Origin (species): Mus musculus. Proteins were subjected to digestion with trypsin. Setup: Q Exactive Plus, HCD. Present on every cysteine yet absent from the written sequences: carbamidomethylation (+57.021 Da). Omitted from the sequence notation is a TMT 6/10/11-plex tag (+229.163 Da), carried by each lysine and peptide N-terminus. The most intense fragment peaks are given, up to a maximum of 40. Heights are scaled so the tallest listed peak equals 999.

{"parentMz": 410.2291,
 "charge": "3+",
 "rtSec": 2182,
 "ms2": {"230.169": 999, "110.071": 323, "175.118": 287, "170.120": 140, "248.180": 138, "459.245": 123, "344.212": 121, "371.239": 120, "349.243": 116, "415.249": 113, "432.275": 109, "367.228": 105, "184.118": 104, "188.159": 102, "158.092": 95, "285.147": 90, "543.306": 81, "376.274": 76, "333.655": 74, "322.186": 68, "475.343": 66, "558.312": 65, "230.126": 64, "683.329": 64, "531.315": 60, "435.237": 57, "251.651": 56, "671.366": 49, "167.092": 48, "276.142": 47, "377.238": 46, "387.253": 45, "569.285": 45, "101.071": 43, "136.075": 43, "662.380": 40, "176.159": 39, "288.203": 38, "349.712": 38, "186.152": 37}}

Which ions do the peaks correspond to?
101.071	immonium Q
110.071	immonium H
158.092	y1-NH3+
175.118	y1+
230.126	y3++
230.169	cleaved tag
322.186	y2+
344.212	b1+
387.253	a2+
415.249	b2+
459.245	y3+
543.306	b3+
558.312	y4+
671.366	b4+

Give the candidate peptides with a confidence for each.
NAQQVHFR (confidence 99%)

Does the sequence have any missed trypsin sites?
No site was missed.

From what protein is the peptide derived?
Transcription factor E4F1 (E4f1, Q8CCE9), residues 531 to 538.

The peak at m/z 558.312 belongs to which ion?
The peak at m/z 558.312 is assigned to y4+, which represents the last 4 residues (VHFR), charge 1+.